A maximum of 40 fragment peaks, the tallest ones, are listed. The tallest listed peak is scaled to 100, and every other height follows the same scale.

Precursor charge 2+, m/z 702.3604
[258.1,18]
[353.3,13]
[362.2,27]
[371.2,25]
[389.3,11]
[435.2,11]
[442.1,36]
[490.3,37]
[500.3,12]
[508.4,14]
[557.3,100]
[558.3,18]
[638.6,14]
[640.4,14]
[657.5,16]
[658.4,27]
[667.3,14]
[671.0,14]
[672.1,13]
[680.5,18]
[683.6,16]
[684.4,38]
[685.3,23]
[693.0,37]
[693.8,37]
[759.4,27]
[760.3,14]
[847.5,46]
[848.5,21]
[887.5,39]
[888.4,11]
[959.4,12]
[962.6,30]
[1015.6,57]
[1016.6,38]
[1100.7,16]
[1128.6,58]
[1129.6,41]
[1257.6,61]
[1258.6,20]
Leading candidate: [Carbamidomethyl]-RLDDTTQQIEK
Assignment confidence: 0.40
Other possibilities: RLD[Carbamidomethyl]DTTQQIEK - 0.30; something else - 0.30
The site of the modification is ambiguous.
Marked peaks for the first candidate:
258.1	y2-H2O
371.2	y3-H2O
389.3	y3
442.1	b3
500.3	y4-NH3
508.4	b8++
557.3	b4
558.3	b4 13C
640.4	b5-H2O
658.4	b5
693.8	p-H2O++
759.4	b6
760.3	b6 13C
847.5	y7
848.5	y7 13C
887.5	b7
888.4	b7 13C
962.6	y8
1015.6	b8
1016.6	b8 13C
1128.6	b9
1129.6	b9 13C
1257.6	b10
1258.6	b10 13C

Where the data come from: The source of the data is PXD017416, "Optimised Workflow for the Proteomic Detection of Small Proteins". The origin of the sample is Bacillus subtilis subsp. subtilis str. 168. Conditions of this sample: strain: 168 trp+; material: cells (intracellular proteins); extract: Lys-C digest; method: LTQ Orbitrap Elite, CID. Fragment ions were generated by CID. Expect fragment mass errors of up to 0.5 m/z.